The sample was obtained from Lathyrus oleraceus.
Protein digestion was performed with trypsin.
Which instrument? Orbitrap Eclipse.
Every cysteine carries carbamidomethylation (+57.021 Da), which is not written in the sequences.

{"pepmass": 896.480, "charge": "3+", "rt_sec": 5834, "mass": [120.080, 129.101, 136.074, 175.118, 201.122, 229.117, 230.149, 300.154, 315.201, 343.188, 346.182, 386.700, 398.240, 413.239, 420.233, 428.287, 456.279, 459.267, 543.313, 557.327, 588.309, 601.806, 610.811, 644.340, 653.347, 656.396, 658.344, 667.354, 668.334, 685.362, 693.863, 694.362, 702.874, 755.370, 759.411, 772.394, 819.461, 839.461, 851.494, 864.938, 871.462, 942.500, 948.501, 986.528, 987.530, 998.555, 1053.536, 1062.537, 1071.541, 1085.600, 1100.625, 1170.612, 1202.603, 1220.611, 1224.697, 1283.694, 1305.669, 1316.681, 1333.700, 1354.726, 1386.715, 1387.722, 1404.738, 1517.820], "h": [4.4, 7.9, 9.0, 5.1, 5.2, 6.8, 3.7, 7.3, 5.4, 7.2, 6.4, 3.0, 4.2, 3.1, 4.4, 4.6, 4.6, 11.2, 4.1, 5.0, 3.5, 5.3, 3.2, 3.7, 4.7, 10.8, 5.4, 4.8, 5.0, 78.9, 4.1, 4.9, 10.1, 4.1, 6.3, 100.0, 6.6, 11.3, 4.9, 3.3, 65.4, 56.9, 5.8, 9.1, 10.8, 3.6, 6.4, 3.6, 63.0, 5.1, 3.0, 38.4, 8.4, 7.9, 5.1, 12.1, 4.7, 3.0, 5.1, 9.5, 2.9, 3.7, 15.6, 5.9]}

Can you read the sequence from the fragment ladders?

Since the precursor at m/z 896.480 has charge 3+, its neutral mass is 2686.418 Da.

y fragments, read from the C-terminus, starting with one water and one proton (19.018):
y1 175.118: +156.100 = R
y3 346.182: +171.064 = a gap that could be G + N
y4 459.267: +113.085 = L/I
y5 588.309: +129.042 = E
y6 685.362: +97.053 = P
y7 772.394: +87.032 = S
y8 871.462: +99.068 = V
y9 942.500: +71.038 = A
y10 1071.541: +129.041 = E
y11 1170.612: +99.071 = V
y12 1283.694: +113.082 = L/I
y13 1354.726: +71.032 = A
How far from the last y ion to MH+? 1332.70 = a stretch of undetermined residues

b series read N-terminus first; origin at a proton (1.007):
b2 201.122: +200.115 = a gap that could be L/I + S, or T + V
b4 428.287: +227.165 = a gap that could be K + V
b5 543.313: +115.026 = D
b6 656.396: +113.083 = L/I
b7 819.461: +163.065 = Y
b8 948.501: +129.040 = E
b9 1062.537: +114.036 = N
b11 1220.611: +158.074 = a gap that could be A + S, or G + T
b12 1333.700: +113.089 = L/I
b13 1404.738: +71.038 = A
b14 1517.820: +113.082 = L/I

Together the steps give <gap 200.115><gap 227.165>DLYEN<gap 158.074>LALVEAVSPEL<gap 171.064>R, with each open stretch written as its mass. Each L may be isoleucine.

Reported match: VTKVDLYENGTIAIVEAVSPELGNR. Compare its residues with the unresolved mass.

200.115: VT, 200.116 by calculation
227.165: KV, 227.163 by calculation
158.074: GT, 158.069 by calculation
171.064: GN, 171.064 by calculation
The peptide's calculated mass is 2686.418 Da.

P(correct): 99%
Labelled peaks:
136.074 → immonium Y
175.118 → y1
201.122 → b2
229.117 → internal DL
230.149 → internal TK
300.154 → internal VEA
343.188 → y6++
346.182 → y3
386.700 → y7++
413.239 → internal AIVE
428.287 → b4
456.279 → internal KVDL
459.267 → y4
543.313 → b5
588.309 → y5
601.806 → b11-H2O++
610.811 → b11++
656.396 → b6
658.344 → b12-H2O++
667.354 → b12++
668.334 → y6-NH3
685.362 → y6
693.863 → b13-H2O++
694.362 → b13-NH3++
702.874 → b13++
755.370 → y7-NH3
759.411 → b14++
772.394 → y7
819.461 → b7
871.462 → y8
942.500 → y9
948.501 → b8
1053.536 → y10-H2O
1062.537 → b9
1071.541 → y10
1170.612 → y11
1202.603 → b11-H2O
1220.611 → b11
1283.694 → y12
1316.681 → b12-NH3
1333.700 → b12
1354.726 → y13
1386.715 → b13-H2O
1387.722 → b13-NH3
1404.738 → b13
1517.820 → b14